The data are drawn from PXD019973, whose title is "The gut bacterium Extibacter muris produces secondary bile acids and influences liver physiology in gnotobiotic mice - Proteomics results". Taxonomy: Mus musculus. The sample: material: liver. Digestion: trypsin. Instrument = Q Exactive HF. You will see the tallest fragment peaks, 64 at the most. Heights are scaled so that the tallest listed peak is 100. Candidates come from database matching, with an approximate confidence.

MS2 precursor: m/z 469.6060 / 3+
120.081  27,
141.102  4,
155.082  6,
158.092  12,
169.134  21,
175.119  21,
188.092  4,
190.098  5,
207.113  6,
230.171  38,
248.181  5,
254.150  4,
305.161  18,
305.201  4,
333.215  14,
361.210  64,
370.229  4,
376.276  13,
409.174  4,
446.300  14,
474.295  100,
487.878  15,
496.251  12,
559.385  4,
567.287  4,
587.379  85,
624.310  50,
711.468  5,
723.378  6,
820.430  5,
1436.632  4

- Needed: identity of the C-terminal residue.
  R (arginine).

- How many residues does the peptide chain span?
  Length: 11 residues.

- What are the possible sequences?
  {"[TMT6plex]-MILPVGASSFR": 0.99}

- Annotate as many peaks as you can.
  immonium F = 120.081 | y1-NH3 = 158.092 | y1 = 175.119 | tag ion = 230.171 | int(PVG) = 254.150 | y2-NH3 = 305.161 | a1 = 333.215 | b1 = 361.210 | a2 = 446.300 | b2 = 474.295 | y4 = 496.251 | a3 = 559.385 | y5 = 567.287 | b3 = 587.379 | y6 = 624.310 | y7 = 723.378 | y8 = 820.430

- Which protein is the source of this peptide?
  Alpha-enolase (Eno1, P17182), residues 169 to 179; the same sequence is also encoded elsewhere (other genes: 1).

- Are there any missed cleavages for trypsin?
  None were missed.